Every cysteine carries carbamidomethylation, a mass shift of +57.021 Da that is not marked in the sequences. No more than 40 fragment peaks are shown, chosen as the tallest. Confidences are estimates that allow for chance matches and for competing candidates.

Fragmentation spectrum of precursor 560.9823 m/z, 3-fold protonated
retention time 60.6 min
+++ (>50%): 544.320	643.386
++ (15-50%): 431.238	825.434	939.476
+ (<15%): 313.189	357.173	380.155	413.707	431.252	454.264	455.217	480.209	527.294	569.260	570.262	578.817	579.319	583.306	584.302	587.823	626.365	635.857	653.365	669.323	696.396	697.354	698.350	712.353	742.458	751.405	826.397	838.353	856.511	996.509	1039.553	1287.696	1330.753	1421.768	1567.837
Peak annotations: 431.238: y3 +QQR, 544.320: y4 +I, 643.386: y5 +V, 742.458: y6 +V, 856.511: y7 +N, 1567.837: y13, 583.306: b5, 696.396: b6 +I, 825.434: b7 +E, 939.476: b8 +N, 527.294: y4-NH3, 626.365: y5-NH3, 1421.768: y12-NH3, 313.189: int. NVV, 454.264: int. KPDI, 455.217: int. PDIE, 569.260: int. PDIEN
Possible sequences:
1) IEKPDIENVVIQQR | confident, 99%
Mods: none
Matched intensity: 74%
Cleavages seen: 8 of 13
Order not shown by the fragments: E2-D5, Q12-R14

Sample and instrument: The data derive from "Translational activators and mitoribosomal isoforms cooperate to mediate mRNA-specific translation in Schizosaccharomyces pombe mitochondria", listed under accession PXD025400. The sample originates from Schizosaccharomyces pombe 927. Recorded for this sample: material: mitochondria; extract: anti-cMyc immunoprecipitate. The proteins had been digested by trypsin. The instrument used was timsTOF Pro.